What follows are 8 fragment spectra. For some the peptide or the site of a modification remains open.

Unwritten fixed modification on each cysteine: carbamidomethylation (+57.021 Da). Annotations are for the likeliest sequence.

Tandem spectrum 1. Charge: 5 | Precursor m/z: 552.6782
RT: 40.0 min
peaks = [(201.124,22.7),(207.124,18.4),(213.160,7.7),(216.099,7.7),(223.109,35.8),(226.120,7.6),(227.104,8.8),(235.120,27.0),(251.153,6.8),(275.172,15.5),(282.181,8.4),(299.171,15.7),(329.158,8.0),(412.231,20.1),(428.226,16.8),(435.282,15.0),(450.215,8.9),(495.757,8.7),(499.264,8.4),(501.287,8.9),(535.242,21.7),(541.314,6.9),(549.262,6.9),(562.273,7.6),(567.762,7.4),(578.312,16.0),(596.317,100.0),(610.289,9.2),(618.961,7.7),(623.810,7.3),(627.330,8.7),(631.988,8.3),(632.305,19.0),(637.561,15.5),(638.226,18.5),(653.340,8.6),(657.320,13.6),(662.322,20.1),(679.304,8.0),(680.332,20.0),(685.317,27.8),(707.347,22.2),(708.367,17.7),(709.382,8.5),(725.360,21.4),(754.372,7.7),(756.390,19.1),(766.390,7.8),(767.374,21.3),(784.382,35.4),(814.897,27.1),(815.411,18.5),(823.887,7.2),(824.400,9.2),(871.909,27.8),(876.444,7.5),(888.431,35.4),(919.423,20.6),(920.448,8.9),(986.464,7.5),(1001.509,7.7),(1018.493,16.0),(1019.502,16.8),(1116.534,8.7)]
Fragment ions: 275.172 -> y3 +GAK, 412.231 -> y4 +H, 499.264 -> y5 +S, 596.317 -> y6 +P, 725.360 -> y7 +E, 888.431 -> y8 +Y, 1001.509 -> y9 +L, 1116.534 -> y10 +D, 814.897 -> y15 2+, 213.160 -> b2 +IV, 541.314 -> b5 +GRD, 754.372 -> b21 3+, 201.124 -> y2-NH3, 578.312 -> y6-H2O, 707.347 -> y7-H2O, 226.120 -> int(PAG), 329.158 -> int(GRD), 428.226 -> int(VGRD)
Hits:
- IVGRDPAGMPHPETGKDLYEPSHGAK (90%)
Bonds covered: 11 of 25; Source protein: Bifunctional 3'-phosphoadenosine 5'-phosphosulfate synthase 1 (PAPSS1, O43252); Location: 519-544; Species: Homo sapiens; Observed mass: 2758.355 Da

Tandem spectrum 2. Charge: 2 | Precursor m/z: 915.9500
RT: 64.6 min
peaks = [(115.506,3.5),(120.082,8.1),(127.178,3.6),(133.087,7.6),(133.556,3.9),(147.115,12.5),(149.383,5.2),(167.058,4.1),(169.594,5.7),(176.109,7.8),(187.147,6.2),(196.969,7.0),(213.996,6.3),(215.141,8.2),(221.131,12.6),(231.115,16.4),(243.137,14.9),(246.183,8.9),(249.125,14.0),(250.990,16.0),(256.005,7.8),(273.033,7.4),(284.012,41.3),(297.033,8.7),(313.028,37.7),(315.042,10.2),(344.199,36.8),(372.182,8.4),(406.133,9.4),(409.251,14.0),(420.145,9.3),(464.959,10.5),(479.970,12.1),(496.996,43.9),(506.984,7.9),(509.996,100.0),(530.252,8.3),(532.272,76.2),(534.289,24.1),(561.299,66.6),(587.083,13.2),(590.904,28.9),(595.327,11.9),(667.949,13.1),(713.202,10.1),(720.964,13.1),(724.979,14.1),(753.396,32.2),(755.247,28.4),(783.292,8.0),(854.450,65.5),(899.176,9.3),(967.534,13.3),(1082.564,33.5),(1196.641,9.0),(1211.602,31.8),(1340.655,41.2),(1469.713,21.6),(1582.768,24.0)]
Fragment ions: 147.115 -> y1 +K, 246.183 -> y2 +V, 409.251 -> y3 +Y, 595.327 -> y4 +W, 753.396 -> y6 +GT, 854.450 -> y7 +T, 967.534 -> y8 +I, 1082.564 -> y9 +D, 1211.602 -> y10 +E, 1340.655 -> y11 +E, 1469.713 -> y12 +E, 1582.768 -> y13 +L, 249.125 -> b2 +FT, 231.115 -> b2-H2O, 344.199 -> b3-H2O, 221.131 -> a2, 372.182 -> int(LEE), 120.082 -> imm(F)
Hits:
- FTLEEEDITGTWYVK (99%)
Bonds covered: 12 of 14; Observed mass: 1829.885 Da

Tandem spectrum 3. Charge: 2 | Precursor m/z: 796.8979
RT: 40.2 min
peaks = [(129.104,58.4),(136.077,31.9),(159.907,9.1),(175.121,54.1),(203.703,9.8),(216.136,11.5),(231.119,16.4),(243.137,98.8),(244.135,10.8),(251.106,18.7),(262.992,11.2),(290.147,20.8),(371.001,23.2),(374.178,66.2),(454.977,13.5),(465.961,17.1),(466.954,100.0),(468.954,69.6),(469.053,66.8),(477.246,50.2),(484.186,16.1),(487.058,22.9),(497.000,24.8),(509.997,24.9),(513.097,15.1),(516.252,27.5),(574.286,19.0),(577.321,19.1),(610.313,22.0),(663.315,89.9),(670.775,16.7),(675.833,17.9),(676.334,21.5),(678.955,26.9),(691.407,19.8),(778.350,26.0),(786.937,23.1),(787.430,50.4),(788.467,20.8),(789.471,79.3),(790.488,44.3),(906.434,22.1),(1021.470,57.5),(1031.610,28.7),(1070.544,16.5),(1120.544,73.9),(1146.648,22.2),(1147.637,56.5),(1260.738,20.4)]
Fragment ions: 175.121 -> y1 +R, 290.147 -> y2 +D, 516.252 -> y4 +PE, 663.315 -> y5 +F, 778.350 -> y6 +D, 906.434 -> y7 +K, 1021.470 -> y8 +D, 1120.544 -> y9 +V, 610.313 -> y10 2+ +V, 675.833 -> y11 2+ +M, 374.178 -> int(FPE), 676.334 -> y11 2+ isotope
Hits:
- (carb)-KAMVVDKDFPEDR (98%)
Bonds covered: 10 of 12; Observed mass: 1591.781 Da

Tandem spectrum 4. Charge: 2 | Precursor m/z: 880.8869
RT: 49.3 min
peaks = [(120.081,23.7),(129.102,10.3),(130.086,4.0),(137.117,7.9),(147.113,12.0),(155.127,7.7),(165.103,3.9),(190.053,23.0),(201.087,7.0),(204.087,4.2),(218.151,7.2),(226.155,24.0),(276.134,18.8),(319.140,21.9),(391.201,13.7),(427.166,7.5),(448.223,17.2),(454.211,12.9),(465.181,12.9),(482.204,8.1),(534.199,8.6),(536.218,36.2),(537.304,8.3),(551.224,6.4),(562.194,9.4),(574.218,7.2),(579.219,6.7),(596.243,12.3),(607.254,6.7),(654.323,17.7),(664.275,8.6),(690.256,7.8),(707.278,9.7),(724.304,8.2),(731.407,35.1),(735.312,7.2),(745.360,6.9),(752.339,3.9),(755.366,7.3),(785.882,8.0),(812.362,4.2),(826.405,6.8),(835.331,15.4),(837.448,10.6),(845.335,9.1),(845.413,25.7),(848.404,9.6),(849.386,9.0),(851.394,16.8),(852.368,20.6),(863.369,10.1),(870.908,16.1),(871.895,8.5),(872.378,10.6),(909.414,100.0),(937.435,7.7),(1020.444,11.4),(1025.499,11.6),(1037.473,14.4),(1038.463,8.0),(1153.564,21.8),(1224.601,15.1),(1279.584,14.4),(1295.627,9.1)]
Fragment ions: 147.113 -> y1 +K, 391.201 -> y3 +PM(ox), 448.223 -> y4 +G, 812.362 -> y7 +SNY, 909.414 -> y8 +P, 1037.473 -> y9 +Q, 1279.584 -> y11 +NQ, 319.140 -> b3 +FGN, 482.204 -> b4 +Y, 596.243 -> b5 +N, 724.304 -> b6 +Q, 852.368 -> b7 +Q, 129.102 -> y1-H2O, 130.086 -> y1-NH3, 845.413 -> y8-CH4SO, 1020.444 -> y9-NH3, 465.181 -> b4-NH3, 579.219 -> b5-NH3, 707.278 -> b6-NH3, 835.331 -> b7-NH3, 454.211 -> a4, 872.378 -> parent-NH3 2+, 120.081 -> imm(F)
Hits:
- FGNYNQQPSNYGPM(ox)K (99%)
Bonds covered: 9 of 14; Source protein: Heterogeneous nuclear ribonucleoproteins A2/B1 (HNRNPA2B1, P22626); Location: 303-317; Species: Homo sapiens; Observed mass: 1759.759 Da

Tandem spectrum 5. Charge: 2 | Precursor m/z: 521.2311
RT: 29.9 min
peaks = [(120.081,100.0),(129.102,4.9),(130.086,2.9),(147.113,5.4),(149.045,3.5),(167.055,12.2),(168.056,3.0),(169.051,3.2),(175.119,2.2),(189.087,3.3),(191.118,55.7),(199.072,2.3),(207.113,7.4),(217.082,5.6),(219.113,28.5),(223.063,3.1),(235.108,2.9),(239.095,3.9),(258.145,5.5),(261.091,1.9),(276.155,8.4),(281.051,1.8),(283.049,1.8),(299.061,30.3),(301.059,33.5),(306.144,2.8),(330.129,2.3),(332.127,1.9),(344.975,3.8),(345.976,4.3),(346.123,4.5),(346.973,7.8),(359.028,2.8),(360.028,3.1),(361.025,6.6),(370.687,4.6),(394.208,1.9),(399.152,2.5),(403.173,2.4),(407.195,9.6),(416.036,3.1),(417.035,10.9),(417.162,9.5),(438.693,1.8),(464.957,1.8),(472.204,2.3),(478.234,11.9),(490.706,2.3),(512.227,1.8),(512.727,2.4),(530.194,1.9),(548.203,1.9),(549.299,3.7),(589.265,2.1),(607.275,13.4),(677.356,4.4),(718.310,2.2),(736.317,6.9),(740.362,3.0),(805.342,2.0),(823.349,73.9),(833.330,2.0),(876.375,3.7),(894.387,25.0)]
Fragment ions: 147.113 -> y1 +K, 276.155 -> y2 +E, 407.195 -> y3 +M, 478.234 -> y4 +A, 607.275 -> y5 +E, 736.317 -> y6 +E, 823.349 -> y7 +S, 894.387 -> y8 +A, 219.113 -> b2 +FA, 306.144 -> b3 +S, 129.102 -> y1-H2O, 130.086 -> y1-NH3, 258.145 -> y2-H2O, 589.265 -> y5-H2O, 718.310 -> y6-H2O, 805.342 -> y7-H2O, 403.173 -> y7-H2O 2+, 876.375 -> y8-H2O, 438.693 -> y8-H2O 2+, 191.118 -> a2, 512.227 -> parent-H2O 2+, 189.087 -> int(SE-CO), 199.072 -> int(SE-H2O), 217.082 -> int(SE), 261.091 -> int(ME), 330.129 -> int(EEA), 332.127 -> int(EAM), 346.123 -> int(SEE), 417.162 -> int(ASEE), 120.081 -> imm(F)
Hits:
- FASEEAMEK (99%)
Bonds covered: 8 of 8; Source protein: Dynein axonemal intermediate chain 7 (DNAI7, Q6TDU7); Location: 683-691; Species: Homo sapiens; Observed mass: 1040.448 Da

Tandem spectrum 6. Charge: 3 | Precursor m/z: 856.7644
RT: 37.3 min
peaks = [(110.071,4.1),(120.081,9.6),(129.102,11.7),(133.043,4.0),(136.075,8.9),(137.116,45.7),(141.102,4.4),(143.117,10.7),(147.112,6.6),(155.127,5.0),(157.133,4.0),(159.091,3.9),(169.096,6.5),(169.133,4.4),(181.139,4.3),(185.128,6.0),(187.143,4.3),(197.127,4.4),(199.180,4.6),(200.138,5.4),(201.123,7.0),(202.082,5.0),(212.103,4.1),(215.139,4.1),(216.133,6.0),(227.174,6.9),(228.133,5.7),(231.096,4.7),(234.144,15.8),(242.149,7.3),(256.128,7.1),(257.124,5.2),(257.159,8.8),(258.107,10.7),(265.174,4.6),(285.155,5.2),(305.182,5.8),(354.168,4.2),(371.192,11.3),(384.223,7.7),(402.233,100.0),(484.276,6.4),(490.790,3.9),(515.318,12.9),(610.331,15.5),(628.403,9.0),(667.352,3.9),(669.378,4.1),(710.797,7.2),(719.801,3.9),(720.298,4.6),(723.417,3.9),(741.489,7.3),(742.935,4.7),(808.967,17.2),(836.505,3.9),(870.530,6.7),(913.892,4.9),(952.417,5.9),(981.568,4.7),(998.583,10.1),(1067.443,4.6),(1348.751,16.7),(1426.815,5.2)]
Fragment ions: 147.112 -> y1 +K, 234.144 -> y2 +S, 305.182 -> y3 +A, 402.233 -> y4 +P, 515.318 -> y5 +I, 628.403 -> y6 +L, 741.489 -> y7 +I, 870.530 -> y8 +E, 998.583 -> y9 +Q, 952.417 -> b9, 1067.443 -> b10 +D, 913.892 -> b17 2+, 129.102 -> y1-H2O, 216.133 -> y2-H2O, 384.223 -> y4-H2O, 981.568 -> y9-NH3, 490.790 -> y9-H2O 2+, 719.801 -> b14-H2O 2+, 720.298 -> b14-NH3 2+, 141.102 -> int(PA-CO), 169.096 -> int(PA), 187.143 -> int(TI-CO), 197.127 -> int(TI-H2O), 199.180 -> int(IL-CO), 202.082 -> int(SN), 212.103 -> int(GPG), 215.139 -> int(TI), 227.174 -> int(IL), 242.149 -> int(IQ), 256.128 -> int(PAS), 258.107 -> int(QE), 371.192 -> int(IQE), 484.276 -> int(IQEI), 110.071 -> imm(H), 120.081 -> imm(F)
Hits:
- NGPGFHNDIDSNSTIQEILIPASK as its M+1 isotope (90%)
Bonds covered: 11 of 23; Source protein: Far upstream element-binding protein 3 (FUBP3, Q96I24); Location: 150-173; Species: Homo sapiens; Observed mass: 2567.271 Da (M+1 peak)

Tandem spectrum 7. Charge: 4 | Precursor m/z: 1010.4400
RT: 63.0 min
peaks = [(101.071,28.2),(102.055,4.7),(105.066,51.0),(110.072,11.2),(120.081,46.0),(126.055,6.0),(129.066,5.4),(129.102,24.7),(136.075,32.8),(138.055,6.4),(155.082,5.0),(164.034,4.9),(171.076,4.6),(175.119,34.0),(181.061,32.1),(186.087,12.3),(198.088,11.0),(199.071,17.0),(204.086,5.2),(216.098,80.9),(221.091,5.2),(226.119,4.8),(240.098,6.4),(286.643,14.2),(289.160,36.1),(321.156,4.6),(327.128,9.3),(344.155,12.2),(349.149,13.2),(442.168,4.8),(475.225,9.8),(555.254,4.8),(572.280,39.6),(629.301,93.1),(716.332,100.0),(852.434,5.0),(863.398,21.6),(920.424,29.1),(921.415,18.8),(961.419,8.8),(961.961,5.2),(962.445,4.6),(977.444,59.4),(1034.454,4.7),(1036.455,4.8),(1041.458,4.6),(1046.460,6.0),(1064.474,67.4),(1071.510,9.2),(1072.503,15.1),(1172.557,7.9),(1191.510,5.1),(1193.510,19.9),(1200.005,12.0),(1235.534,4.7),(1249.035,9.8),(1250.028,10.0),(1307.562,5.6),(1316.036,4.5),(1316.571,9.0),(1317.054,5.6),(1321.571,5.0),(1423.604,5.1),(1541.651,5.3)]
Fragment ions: 175.119 -> y1 +R, 289.160 -> y2 +N, 475.225 -> y4 +GE, 572.280 -> y5 +P, 286.643 -> y5 2+, 629.301 -> y6 +G, 716.332 -> y7 +S, 863.398 -> y8 +F, 920.424 -> y9 +G, 977.444 -> y10 +G, 1064.474 -> y11 +S, 1193.510 -> y12 +E, 1321.571 -> y13 +Q, 1541.651 -> y15 +YG, 216.098 -> b2 +SQ, 344.155 -> b3 +Q, 1249.035 -> b23 2+, 555.254 -> y5-NH3, 1046.460 -> y11-H2O, 1041.458 -> y21-H2O 2+, 198.088 -> b2-H2O, 199.071 -> b2-NH3, 327.128 -> b3-NH3, 961.419 -> b17-NH3 2+, 155.082 -> int(GP), 186.087 -> int(GQ), 221.091 -> int(YG), 349.149 -> int(YGQ), 101.071 -> imm(Q), 102.055 -> imm(E), 110.072 -> imm(H), 120.081 -> imm(F), 136.075 -> imm(Y)
Hits:
- SQQSSSYGQQSSFRQDHPSSMGVYGQESGGFSGPGENR as its M+1 isotope (80%)
Observed mass: 4037.731 Da (M+1 peak)

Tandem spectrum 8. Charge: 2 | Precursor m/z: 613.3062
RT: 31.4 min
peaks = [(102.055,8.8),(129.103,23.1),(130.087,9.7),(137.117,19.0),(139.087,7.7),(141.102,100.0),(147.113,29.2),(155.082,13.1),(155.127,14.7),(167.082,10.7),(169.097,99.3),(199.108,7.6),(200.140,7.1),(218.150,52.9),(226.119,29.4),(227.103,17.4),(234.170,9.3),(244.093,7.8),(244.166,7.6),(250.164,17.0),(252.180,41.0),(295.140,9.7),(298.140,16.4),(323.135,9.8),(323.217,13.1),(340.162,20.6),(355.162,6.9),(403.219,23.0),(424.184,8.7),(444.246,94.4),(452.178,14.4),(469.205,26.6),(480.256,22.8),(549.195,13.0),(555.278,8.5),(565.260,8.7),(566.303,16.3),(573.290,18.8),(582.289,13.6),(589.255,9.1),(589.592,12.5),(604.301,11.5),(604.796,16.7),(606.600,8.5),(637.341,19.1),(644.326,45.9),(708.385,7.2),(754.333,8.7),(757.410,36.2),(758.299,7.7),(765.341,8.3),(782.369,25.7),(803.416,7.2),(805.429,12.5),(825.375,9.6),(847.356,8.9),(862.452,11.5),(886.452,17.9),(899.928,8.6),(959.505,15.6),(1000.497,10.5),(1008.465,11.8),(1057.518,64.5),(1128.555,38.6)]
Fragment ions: 147.113 -> y1 +K, 218.150 -> y2 +A, 444.246 -> y4 +PE, 573.290 -> y5 +E, 644.326 -> y6 +A, 757.410 -> y7 +L, 886.452 -> y8 +E, 1000.497 -> y9 +N, 1057.518 -> y10 +G, 1128.555 -> y11 +A, 169.097 -> b2 +PA, 226.119 -> b3 +G, 340.162 -> b4 +N, 469.205 -> b5 +E, 582.289 -> b6 +L, 782.369 -> b8 +AE, 1008.465 -> b10 +PE, 129.103 -> y1-H2O, 130.087 -> y1-NH3, 200.140 -> y2-H2O, 555.278 -> y5-H2O, 323.135 -> b4-NH3, 452.178 -> b5-NH3, 565.260 -> b6-NH3, 765.341 -> b8-NH3, 141.102 -> a2, 604.301 -> parent-H2O 2+, 604.796 -> parent-NH3 2+, 199.108 -> int(EP-CO), 227.103 -> int(EP), 244.093 -> int(NE), 298.140 -> int(AEP), 102.055 -> imm(E)
Hits:
- PAGNELAEPEAK (99%)
Bonds covered: 10 of 11; Source protein: tRNA-dihydrouridine(47) synthase [NAD(P)(+)]-like (DUS3L, Q96G46); Location: 62-73; Species: Homo sapiens; Observed mass: 1224.598 Da

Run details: The sample is from Homo sapiens. Precursor fragmentation: HCD.